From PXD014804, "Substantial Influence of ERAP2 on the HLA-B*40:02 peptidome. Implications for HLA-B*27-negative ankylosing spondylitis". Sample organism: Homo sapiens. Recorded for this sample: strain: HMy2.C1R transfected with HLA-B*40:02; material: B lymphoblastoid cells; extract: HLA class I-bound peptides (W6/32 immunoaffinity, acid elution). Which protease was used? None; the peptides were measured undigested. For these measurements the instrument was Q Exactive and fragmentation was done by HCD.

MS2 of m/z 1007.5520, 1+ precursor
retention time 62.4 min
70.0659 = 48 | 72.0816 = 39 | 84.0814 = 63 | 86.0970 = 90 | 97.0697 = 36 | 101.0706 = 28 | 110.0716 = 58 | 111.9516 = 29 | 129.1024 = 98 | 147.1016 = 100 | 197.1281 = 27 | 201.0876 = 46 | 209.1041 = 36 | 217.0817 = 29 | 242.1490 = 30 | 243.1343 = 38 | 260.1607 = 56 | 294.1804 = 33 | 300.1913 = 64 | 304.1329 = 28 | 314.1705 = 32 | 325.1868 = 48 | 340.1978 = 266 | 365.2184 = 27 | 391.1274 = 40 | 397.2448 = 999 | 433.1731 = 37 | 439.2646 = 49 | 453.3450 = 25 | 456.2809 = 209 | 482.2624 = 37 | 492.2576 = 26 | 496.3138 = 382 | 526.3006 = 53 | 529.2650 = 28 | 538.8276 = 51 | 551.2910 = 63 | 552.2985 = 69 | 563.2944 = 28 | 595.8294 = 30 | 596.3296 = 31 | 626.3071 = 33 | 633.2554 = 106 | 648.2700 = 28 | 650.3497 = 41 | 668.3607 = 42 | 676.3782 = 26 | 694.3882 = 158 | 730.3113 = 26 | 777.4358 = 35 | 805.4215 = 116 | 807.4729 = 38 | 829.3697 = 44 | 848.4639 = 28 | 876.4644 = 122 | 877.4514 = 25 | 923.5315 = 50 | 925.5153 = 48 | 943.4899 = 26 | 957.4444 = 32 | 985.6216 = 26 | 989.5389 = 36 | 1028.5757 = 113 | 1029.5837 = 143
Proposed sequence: AELPASVHAL - 0.99
Calculated mass: 1006.5447 Da; Backbone bonds with an ion: 7 of 9; From protein: Flotillin-2 (FLOT2, Q14254); Precursor neutral mass: 1006.545 Da; Order not fixed by the main ion series: A1-E2, P4-A5
Identified fragments: 340.1978 is y3, 439.2646 is y4, 526.3006 is y5, 694.3882 is y7, 807.4729 is y8, 201.0876 is b2, 314.1705 is b3, 482.2624 is b5, 668.3607 is b7, 805.4215 is b8, 876.4644 is b9, 676.3782 is y7-H2O, 551.2910 is b6-H2O, 650.3497 is b7-H2O, 848.4639 is a9, 989.5389 is p-H2O, 492.2576 is internal-PASVH, 563.2944 is internal-PASVHA, 70.0659 is imm P, 72.0816 is imm V, 86.0970 is imm L/I, 110.0716 is imm H